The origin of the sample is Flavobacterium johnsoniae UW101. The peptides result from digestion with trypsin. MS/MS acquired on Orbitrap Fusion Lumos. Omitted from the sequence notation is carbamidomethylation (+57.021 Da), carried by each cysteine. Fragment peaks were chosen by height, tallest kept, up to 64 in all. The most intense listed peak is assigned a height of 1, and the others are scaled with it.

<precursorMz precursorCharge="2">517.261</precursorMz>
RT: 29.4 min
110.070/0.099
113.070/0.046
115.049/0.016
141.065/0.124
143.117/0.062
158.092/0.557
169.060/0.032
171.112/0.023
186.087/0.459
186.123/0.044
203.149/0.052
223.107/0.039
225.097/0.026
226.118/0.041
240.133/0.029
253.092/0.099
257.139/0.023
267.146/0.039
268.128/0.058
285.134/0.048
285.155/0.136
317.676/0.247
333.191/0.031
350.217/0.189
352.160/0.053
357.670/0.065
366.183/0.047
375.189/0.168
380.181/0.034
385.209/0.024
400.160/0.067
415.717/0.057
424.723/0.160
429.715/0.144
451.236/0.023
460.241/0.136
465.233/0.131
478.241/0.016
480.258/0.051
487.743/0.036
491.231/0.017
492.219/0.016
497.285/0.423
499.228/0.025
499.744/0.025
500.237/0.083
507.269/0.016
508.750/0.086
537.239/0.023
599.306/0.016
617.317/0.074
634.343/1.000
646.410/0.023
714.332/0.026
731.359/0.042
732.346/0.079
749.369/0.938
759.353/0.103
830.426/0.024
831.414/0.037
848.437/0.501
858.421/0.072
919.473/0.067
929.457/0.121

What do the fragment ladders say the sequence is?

The precursor ion (m/z 517.261, charge 2+) has a neutral mass of 1032.507 Da.

For the y series, read from the C-terminus and start from water plus a proton (19.018):
y ion 203.149: +184.131 = a gap that may be A + L/I (this step gives no order)
y ion 350.217: +147.068 = F
y ion 497.285: +147.068 = F
y ion 634.343: +137.058 = H
y ion 749.369: +115.026 = D
y ion 848.437: +99.068 = V
y ion 919.473: +71.036 = A
Delta (MH+ - last y): 114.04 = N

b ladder (N-terminus first), start = proton (1.007):
b2 186.087: +185.080 = a gap that may be A + N, or G + Q (this step gives no order)
b3 285.155: +99.068 = V
b5 537.239: +252.084 = a gap that may be D + H (this step gives no order)
Spacing between the final b ion and MH+ minus water: 478.27 = residues not identified by this step

So far the sequence reads NAVDHFF{184.131}, with masses in place of the unread parts.

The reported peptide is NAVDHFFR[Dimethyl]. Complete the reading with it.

R[Dimethyl] weighs 184.132, for the gap of 184.131.
The whole peptide comes to 1032.514 Da, against 1032.507 measured.

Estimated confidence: 0.90
Fragment matches: {"110.07": "immonium H", "143.12": "internal AV-CO", "158.09": "a2", "169.06": "b2-NH3", "171.11": "internal AV", "186.09": "b2", "186.12": "y1-NH3", "203.15": "y1", "225.10": "internal DH-CO", "253.09": "internal DH", "257.14": "internal HF-CO", "267.15": "b3-H2O", "268.13": "b3-NH3", "285.13": "internal HF", "285.16": "b3", "317.68": "y4^2", "333.19": "y2-NH3", "350.22": "y2", "352.16": "internal VDH", "366.18": "y5-H2O^2", "375.19": "y5^2", "400.16": "internal DHF", "415.72": "y6-H2O^2", "424.72": "y6^2", "451.24": "y7-H2O^2", "460.24": "y7^2", "480.26": "y3-NH3", "497.29": "y3", "499.23": "internal VDHF", "508.75": "precursor-NH3^2", "537.24": "b5", "617.32": "y4-NH3", "634.34": "y4", "731.36": "y5-H2O", "732.35": "y5-NH3", "749.37": "y5", "830.43": "y6-H2O", "831.41": "y6-NH3", "848.44": "y6", "919.47": "y7"}